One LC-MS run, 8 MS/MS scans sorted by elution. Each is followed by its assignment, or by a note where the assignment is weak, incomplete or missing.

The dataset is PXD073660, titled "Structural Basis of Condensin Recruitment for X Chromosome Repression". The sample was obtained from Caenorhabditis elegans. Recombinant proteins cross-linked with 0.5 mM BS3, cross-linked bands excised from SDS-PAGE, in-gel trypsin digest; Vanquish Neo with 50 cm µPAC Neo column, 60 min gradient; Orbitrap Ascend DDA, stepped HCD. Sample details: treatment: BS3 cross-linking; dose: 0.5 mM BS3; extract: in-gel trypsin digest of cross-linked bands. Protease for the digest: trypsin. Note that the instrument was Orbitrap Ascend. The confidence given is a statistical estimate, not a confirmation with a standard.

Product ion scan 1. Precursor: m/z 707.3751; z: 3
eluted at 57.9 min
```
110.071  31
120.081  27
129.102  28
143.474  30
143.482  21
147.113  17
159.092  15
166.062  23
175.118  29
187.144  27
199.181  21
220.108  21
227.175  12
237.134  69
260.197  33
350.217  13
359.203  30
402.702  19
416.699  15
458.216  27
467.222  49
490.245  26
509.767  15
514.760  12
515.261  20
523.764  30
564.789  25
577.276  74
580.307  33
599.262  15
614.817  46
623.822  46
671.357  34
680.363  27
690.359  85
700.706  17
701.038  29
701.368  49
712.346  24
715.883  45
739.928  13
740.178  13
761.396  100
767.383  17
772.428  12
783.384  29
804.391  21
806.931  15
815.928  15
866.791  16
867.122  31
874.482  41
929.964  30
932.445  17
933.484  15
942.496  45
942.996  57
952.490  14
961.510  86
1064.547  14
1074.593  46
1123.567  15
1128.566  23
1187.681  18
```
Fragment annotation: 175.118 -> y1+ | 359.203 -> y3+ | 490.245 -> y4+ | 577.276 -> y5+ | 690.359 -> y6+ | 761.396 -> y7+ | 874.482 -> y8+ | 961.510 -> y9+ | 1074.593 -> y10+ | 1187.681 -> y11+ | 942.496 -> y17++ | 237.134 -> b2+ | 350.217 -> b3+ | 416.699 -> b7++ | 467.222 -> b8++ | 523.764 -> b9++ | 580.307 -> b10++ | 623.822 -> b11++ | 680.363 -> b12++ | 715.883 -> b13++ | 772.428 -> b14++ | 933.484 -> y17-H2O++ | 458.216 -> b8-H2O++ | 514.760 -> b9-H2O++ | 614.817 -> b11-H2O++ | 671.357 -> b12-H2O++ | 806.931 -> b15-H2O++ | 701.368 -> prec-H2O+++ | 199.181 -> int(LL-CO) | 227.175 -> int(LL) | 110.071 -> Imm-H | 942.996 -> y17++ isotope
Putative IDs:
1. VHINGC[+71.0371]HTLLSLALSMPSR, 70%

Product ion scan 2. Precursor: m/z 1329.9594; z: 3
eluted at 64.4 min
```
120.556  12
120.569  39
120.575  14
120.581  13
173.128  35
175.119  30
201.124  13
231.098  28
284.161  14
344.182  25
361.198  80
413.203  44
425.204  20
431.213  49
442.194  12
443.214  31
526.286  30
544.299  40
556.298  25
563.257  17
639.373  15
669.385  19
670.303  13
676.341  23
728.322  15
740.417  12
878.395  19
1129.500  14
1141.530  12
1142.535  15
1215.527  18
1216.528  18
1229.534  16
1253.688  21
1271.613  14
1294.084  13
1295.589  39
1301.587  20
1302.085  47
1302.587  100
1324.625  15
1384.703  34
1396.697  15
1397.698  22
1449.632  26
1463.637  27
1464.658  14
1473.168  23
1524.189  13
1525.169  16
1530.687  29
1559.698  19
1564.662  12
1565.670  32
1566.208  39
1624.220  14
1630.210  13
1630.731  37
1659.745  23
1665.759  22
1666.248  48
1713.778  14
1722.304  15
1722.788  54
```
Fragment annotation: 175.119 -> y1+ | 361.198 -> y2+ | 563.257 -> y4+ | 676.341 -> y5+ | 878.395 -> y7+ | 1215.527 -> y10+ | 1449.632 -> y12+ | 1564.662 -> y13+ | 1302.587 -> y22++ | 1473.168 -> y25++ | 1530.687 -> y26++ | 1566.208 -> y27++ | 1630.731 -> y28++ | 1666.248 -> y29++ | 1722.788 -> y30++ | 201.124 -> b2+ | 431.213 -> b4+ | 544.299 -> b5+ | 1271.613 -> b12+ | 1384.703 -> b13+ | 1294.084 -> y22-NH3++ | 1464.658 -> y25-NH3++ | 1713.778 -> y30-H2O++ | 284.161 -> b3-H2O+ | 413.203 -> b4-H2O+ | 526.286 -> b5-H2O+ | 639.373 -> b6-H2O+ | 173.128 -> a2+ | 231.098 -> int(TE) | 344.182 -> int(ITE) | 1216.528 -> y10+ isotope
Putative IDs:
1. SITEIIAEADNNIPSE[+14.0157]QIDKDIDSFSSYSDISDWR, 45%
2. SITEIIAEADNNIPSEQIDK[+14.0157]DIDSFSSYSDISDWR, 25%
3. SITEIIAEADNNIPSEQID[+14.0157]KDIDSFSSYSDISDWR, 5%
4. SITEIIAEADNNIPSEQIDKD[+14.0157]IDSFSSYSDISDWR, 5%
The fragments leave the site open.

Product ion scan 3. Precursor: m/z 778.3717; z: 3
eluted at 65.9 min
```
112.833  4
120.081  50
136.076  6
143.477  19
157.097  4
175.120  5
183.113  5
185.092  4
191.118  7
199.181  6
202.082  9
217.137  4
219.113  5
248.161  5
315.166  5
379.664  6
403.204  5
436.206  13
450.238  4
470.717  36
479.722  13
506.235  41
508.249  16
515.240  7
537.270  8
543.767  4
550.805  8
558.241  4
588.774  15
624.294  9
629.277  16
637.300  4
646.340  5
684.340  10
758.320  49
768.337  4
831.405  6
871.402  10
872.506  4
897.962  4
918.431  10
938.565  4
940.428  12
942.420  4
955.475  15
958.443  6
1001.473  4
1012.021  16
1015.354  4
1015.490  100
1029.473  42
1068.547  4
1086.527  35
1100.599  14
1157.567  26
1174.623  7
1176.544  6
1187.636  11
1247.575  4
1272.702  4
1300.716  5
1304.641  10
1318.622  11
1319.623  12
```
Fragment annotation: 248.161 -> y2+ | 450.238 -> y4+ | 537.270 -> y5+ | 684.340 -> y6+ | 831.405 -> y7+ | 918.431 -> y8+ | 1015.490 -> y9+ | 508.249 -> y9++ | 1086.527 -> y10+ | 543.767 -> y10++ | 1157.567 -> y11+ | 1304.641 -> y12+ | 558.241 -> b5+ | 629.277 -> b6+ | 758.320 -> b7+ | 871.402 -> b8+ | 958.443 -> b9+ | 1029.473 -> b10+ | 1176.544 -> b11+ | 1247.575 -> b12+ | 1318.622 -> b13+ | 940.428 -> b9-H2O+ | 1001.473 -> a10+ | 157.097 -> int(PS-CO) | 183.113 -> int(LS[-18.0106]) | 185.092 -> int(PS) | 191.118 -> int(AF-CO) | 219.113 -> int(AF) | 637.300 -> int(PSFFSA) | 120.081 -> Imm-F | 1319.623 -> b13+ isotope
Putative IDs:
1. M[+15.9949]MPLS[-18.0106]AEISAFAAPSFFSAMTK, 60%
2. M[+15.9949]MPLSAE[-18.0106]ISAFAAPSFFSAMTK, 20%
3. MM[+15.9949]PLS[-18.0106]AEISAFAAPSFFSAMTK, 5%
The fragments leave the site open.

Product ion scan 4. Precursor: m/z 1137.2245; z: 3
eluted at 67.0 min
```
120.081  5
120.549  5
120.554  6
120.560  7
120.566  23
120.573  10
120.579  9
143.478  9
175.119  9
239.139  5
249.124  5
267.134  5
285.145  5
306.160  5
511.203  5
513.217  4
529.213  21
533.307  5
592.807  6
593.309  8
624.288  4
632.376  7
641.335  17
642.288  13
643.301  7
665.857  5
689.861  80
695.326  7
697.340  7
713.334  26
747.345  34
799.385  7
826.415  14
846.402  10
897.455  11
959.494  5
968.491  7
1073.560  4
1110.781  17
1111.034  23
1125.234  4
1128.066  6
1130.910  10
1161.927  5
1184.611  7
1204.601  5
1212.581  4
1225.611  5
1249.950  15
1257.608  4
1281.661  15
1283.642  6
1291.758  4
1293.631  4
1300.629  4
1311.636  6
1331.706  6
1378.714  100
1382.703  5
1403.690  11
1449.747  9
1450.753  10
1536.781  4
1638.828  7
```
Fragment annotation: 175.119 -> y1+ | 306.160 -> y2+ | 747.345 -> y7+ | 959.494 -> y9+ | 1184.611 -> y11+ | 592.807 -> y11++ | 1281.661 -> y12+ | 641.335 -> y12++ | 1378.714 -> y13+ | 689.861 -> y13++ | 1449.747 -> y14+ | 1536.781 -> y15+ | 1212.581 -> y23-NH3++ | 533.307 -> int(PPPQL) | 632.376 -> int(PPPQLV) | 593.309 -> y11++ isotope | 1450.753 -> y14+ isotope
Putative IDs:
1. [+43.0058]-ELEDIALAADEVAELM[+15.9949]TSAPPPQLVGPSAEMR, 35%

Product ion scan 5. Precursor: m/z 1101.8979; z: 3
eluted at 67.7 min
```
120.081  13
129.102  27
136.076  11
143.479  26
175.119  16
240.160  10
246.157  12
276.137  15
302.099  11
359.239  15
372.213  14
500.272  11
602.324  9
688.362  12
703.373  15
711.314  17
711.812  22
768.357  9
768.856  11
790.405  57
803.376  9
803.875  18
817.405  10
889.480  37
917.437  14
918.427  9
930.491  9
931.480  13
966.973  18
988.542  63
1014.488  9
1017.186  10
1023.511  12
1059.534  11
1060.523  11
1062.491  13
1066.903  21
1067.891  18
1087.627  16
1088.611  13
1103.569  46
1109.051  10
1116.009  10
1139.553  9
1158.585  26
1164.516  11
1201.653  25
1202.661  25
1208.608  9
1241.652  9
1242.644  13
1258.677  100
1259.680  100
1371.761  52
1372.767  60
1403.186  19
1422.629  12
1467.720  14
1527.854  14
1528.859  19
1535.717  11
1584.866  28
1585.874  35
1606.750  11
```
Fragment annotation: 175.119 -> y1+ | 246.157 -> y2+ | 359.239 -> y3+ | 602.324 -> y5+ | 703.373 -> y6+ | 790.405 -> y7+ | 889.480 -> y8+ | 988.542 -> y9+ | 1087.627 -> y10+ | 1201.653 -> y11+ | 1258.677 -> y12+ | 1371.761 -> y13+ | 1527.854 -> y15+ | 1584.866 -> y16+ | 276.137 -> b2+ | 1422.629 -> b13+ | 711.812 -> b13++ | 1535.717 -> b14+ | 768.357 -> b14++ | 1606.750 -> b15+ | 803.875 -> b15++ | 917.437 -> b18++ | 966.973 -> b19++ | 1023.511 -> b20++ | 1109.051 -> b22++ | 1158.585 -> b23++ | 1241.652 -> y12-NH3+ | 1014.488 -> b20-H2O++ | 120.081 -> Imm-F | 768.856 -> b14++ isotope | 1202.661 -> y11+ isotope | 1259.680 -> y12+ isotope | 1372.767 -> y13+ isotope | 1528.859 -> y15+ isotope | 1585.874 -> y16+ isotope
Putative IDs:
1. M[+15.9949]KPGC[+57.0215]EQ[+0.9840]FAVAADIALGGVLGNVVVSTQDIAR, 30%

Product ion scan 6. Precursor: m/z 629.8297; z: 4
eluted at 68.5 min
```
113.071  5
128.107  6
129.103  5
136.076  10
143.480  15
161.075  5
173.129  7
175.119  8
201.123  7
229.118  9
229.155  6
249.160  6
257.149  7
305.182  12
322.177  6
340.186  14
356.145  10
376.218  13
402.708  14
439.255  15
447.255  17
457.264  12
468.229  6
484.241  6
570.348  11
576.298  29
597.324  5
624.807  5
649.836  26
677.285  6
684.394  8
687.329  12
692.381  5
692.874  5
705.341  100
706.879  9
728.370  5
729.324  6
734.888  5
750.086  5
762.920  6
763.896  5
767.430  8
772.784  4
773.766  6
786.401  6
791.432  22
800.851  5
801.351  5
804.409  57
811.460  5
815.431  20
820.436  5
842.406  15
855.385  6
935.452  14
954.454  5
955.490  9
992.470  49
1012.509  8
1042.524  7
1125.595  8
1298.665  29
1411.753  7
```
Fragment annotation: 305.182 -> y3+ | 376.218 -> y4+ | 447.255 -> y5+ | 576.298 -> y6+ | 705.341 -> y7+ | 804.409 -> y8+ | 402.708 -> y8++ | 935.452 -> y9+ | 468.229 -> y9++ | 992.470 -> y10+ | 257.149 -> b2+ | 457.264 -> b4+ | 570.348 -> b5+ | 684.394 -> b6+ | 815.431 -> b7+ | 1298.665 -> b11+ | 649.836 -> b11++ | 1411.753 -> b12+ | 762.920 -> b13++ | 791.432 -> b14++ | 129.103 -> y1-H2O+ | 687.329 -> y7-H2O+ | 786.401 -> y8-H2O+ | 340.186 -> b3-H2O+ | 439.255 -> b4-H2O+ | 128.107 -> a1+ | 229.155 -> a2+ | 173.129 -> int(TV-CO) | 201.123 -> int(TV) | 229.118 -> int(VE) | 356.145 -> int(PEE) | 484.241 -> int(KPEE)
Putative IDs:
1. [+42.0106]-ITTVLNMKPEEILGMVEEAAGTK, 80%

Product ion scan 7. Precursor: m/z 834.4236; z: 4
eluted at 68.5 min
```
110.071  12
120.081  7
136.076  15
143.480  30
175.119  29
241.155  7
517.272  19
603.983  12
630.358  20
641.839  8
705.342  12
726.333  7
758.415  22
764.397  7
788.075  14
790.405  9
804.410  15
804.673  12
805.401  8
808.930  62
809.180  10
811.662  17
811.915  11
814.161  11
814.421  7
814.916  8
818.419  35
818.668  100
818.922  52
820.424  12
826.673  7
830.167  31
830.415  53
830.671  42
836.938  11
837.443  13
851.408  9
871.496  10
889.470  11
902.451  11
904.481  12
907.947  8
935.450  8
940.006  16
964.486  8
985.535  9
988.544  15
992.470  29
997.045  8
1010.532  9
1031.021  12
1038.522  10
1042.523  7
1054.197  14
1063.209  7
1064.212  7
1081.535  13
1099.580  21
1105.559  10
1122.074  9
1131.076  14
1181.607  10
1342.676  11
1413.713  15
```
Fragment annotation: 175.119 -> y1+ | 517.272 -> y4+ | 630.358 -> y5+ | 758.415 -> y6+ | 871.496 -> y7+ | 985.535 -> y8+ | 1099.580 -> y9+ | 726.333 -> y12++ | 851.408 -> y14++ | 907.947 -> y15++ | 964.486 -> y16++ | 1081.535 -> y18++ | 1131.076 -> y19++ | 1063.209 -> y28+++ | 902.451 -> b24+++ | 1054.197 -> b28+++ | 1122.074 -> y19-H2O++ | 1010.532 -> b10-CH4SO+ | 808.930 -> b15-NH3++ | 818.419 -> prec-CH4SO++++ | 830.167 -> prec-NH3++++ | 110.071 -> Imm-H | 120.081 -> Imm-F | 818.668 -> prec-CH4SO++++ isotope | 818.922 -> prec-CH4SO++++ 2nd isotope | 830.415 -> prec-NH3++++ isotope | 830.671 -> prec-NH3++++ 2nd isotope
Putative IDs:
1. M[+15.9949]GETVRPSSIVSFLLHIANENNLQIVQDR with a potassium ion in place of a proton (+37.956 Da); the site is not settled, 85%

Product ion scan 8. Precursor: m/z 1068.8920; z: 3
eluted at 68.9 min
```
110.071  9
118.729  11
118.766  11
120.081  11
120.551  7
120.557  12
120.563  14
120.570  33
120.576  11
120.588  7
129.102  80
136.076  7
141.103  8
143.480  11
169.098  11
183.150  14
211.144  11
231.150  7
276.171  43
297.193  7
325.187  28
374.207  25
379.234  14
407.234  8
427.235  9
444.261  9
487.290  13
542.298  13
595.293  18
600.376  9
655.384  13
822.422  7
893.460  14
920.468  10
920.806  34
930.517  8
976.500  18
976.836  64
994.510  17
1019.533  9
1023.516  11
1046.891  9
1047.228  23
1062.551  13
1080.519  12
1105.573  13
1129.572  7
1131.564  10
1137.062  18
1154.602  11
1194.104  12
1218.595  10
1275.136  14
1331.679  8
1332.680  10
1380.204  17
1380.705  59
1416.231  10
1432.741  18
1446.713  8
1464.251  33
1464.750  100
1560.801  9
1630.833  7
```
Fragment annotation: 407.234 -> y3+ | 595.293 -> y5+ | 822.422 -> y7+ | 893.460 -> y8+ | 994.510 -> y9+ | 1131.564 -> y10+ | 1218.595 -> y11+ | 1331.679 -> y12+ | 1446.713 -> y13+ | 1630.833 -> y15+ | 1080.519 -> y20++ | 1137.062 -> y21++ | 1275.136 -> y23++ | 1380.204 -> y25++ | 1464.251 -> y27++ | 276.171 -> b2+ | 444.261 -> b4+ | 129.102 -> y1-H2O+ | 976.500 -> y9-H2O+ | 1154.602 -> y11-CH4SO+ | 427.235 -> b4-NH3+ | 1046.891 -> prec-CH4SO+++ | 1062.551 -> prec-NH3+++ | 297.193 -> int(KPA) | 374.207 -> int(PLY) | 379.234 -> int(PAPL) | 487.290 -> int(PLYI) | 542.298 -> int(PAPLY) | 600.376 -> int(PLYIL) | 655.384 -> int(PAPLYI) | 110.071 -> Imm-H | 120.081 -> Imm-F | 136.076 -> Imm-Y | 1047.228 -> prec-CH4SO+++ isotope | 1332.680 -> y12+ isotope | 1380.705 -> y25++ isotope | 1464.750 -> y27++ isotope
Putative IDs:
1. FKPAPLYILDEVDAALDLSHTANIGMM[+15.9949]IK with an M+2 precursor, 90%
2. FKPAPLYILDEVDAALDLSHTANIGM[+15.9949]MIK with an M+2 precursor, 10%
The fragments leave the site open.
Elemental formula: C145H232N34O43S2
Monoisotopic mass: 3201.6454 Da
Share of listed intensity explained: 64%
Order not fixed by the main ion series: F1-K2, P3-A4, P5-L6, Y7-I8, D10-A14, A15-L16, N23-I24, G25-M26, M27-K29